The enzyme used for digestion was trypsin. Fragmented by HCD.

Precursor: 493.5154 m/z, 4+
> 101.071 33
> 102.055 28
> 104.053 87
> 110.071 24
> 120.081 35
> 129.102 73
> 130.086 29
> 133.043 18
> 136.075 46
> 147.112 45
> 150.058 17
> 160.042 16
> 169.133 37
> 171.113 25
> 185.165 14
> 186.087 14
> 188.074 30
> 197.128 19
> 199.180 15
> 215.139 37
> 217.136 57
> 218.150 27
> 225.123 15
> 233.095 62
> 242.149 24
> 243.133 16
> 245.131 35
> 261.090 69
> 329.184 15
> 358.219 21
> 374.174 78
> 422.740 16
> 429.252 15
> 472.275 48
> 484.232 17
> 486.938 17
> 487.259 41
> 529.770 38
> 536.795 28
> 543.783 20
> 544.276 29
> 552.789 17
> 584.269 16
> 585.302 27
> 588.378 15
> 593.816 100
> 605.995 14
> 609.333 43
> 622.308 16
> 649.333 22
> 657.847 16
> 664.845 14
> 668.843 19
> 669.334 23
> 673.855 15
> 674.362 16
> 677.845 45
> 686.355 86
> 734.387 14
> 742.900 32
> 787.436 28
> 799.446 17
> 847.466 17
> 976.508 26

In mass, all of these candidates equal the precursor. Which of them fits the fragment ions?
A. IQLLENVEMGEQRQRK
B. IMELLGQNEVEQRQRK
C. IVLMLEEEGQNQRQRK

B, peptide IMELLGQNEVEQRQRK. Totals of matched b and y ions: 4 for A, 13 for B and 2 for C.

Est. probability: 99%
Fragment assignments: {"immonium Q": 101.071, "immonium E": 102.055, "immonium M": 104.053, "y1-H2O": 129.102, "y1-NH3": 130.086, "y1": 147.112, "internal LG": 171.113, "internal GQ": 186.087, "internal EL-CO": 215.139, "a2": 217.136, "internal EL-H2O": 225.123, "internal ME-CO": 233.095, "internal EL": 243.133, "b2": 245.131, "internal ME": 261.090, "y5++": 358.219, "b3": 374.174, "y6++": 422.740, "y7++": 472.275, "b4": 487.259, "y8++": 536.795, "y9-NH3++": 585.302, "y9++": 593.816, "y10-NH3++": 649.333, "y10++": 657.847, "y11-NH3++": 677.845, "y11++": 686.355, "y12-NH3++": 734.387, "y12++": 742.900, "y13++": 799.446}